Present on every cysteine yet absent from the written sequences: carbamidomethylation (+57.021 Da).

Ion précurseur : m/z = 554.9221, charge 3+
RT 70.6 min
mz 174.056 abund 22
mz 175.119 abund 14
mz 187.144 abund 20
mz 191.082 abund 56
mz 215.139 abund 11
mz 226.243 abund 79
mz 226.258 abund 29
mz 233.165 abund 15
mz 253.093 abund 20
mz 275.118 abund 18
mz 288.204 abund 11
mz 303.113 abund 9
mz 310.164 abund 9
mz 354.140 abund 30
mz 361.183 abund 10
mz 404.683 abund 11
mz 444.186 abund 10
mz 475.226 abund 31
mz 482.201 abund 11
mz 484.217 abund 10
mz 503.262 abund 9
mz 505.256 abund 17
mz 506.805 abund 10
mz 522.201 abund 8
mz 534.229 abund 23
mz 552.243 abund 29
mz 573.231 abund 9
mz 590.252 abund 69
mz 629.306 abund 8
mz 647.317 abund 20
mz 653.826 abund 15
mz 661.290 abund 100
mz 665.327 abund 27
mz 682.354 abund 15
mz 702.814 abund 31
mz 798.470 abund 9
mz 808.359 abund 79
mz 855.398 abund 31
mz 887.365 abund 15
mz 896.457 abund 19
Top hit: DHTPTLW[+3.9949]FADNGER, probability 90%
Molecular formula: C72H103N21O25
Calculated monoisotopic mass: 1661.7434 Da
Backbone bonds with an ion: 10 of 13
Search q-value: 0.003
Observed mass: 1661.744 Da
Stretches of unproven order: D1-H2, P4-T5, G12-E13
Peaks accounted for:
mz 174.056 abund 22 ?
mz 175.119 abund 14 y1
mz 187.144 abund 20 internal-TL-28
mz 191.082 abund 56 ?
mz 215.139 abund 11 internal-TL
mz 226.243 abund 79 ?
mz 226.258 abund 29 ?
mz 233.165 abund 15 ?
mz 253.093 abund 20 b2
mz 275.118 abund 18 ?
mz 288.204 abund 11 ?
mz 303.113 abund 9 ?
mz 310.164 abund 9 ?
mz 354.140 abund 30 b3
mz 361.183 abund 10 y3
mz 404.683 abund 11 y7^2
mz 444.186 abund 10 ?
mz 475.226 abund 31 y4
mz 482.201 abund 11 ?
mz 484.217 abund 10 ?
mz 503.262 abund 9 ?
mz 505.256 abund 17 ?
mz 506.805 abund 10 ?
mz 522.201 abund 8 ?
mz 534.229 abund 23 b5-18
mz 552.243 abund 29 b5
mz 573.231 abund 9 y5-17
mz 590.252 abund 69 y5
mz 629.306 abund 8 ?
mz 647.317 abund 20 b6-18
mz 653.826 abund 15 ?
mz 661.290 abund 100 y6
mz 665.327 abund 27 b6
mz 682.354 abund 15 ?
mz 702.814 abund 31 ?
mz 798.470 abund 9 ?
mz 808.359 abund 79 y7
mz 855.398 abund 31 b7
mz 887.365 abund 15 ?
mz 896.457 abund 19 ?

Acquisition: The sample was sourced from Arabidopsis thaliana. Experimental condition: strain: Col-0; genotype: wild type; material: shoot; treatment: abscisic acid (ABA); dose: 50 µM; time: 90 min; extract: phosphopeptide enrichment (HAMMOC). The protease used was trypsin. How were the spectra acquired? On Q Exactive, using HCD.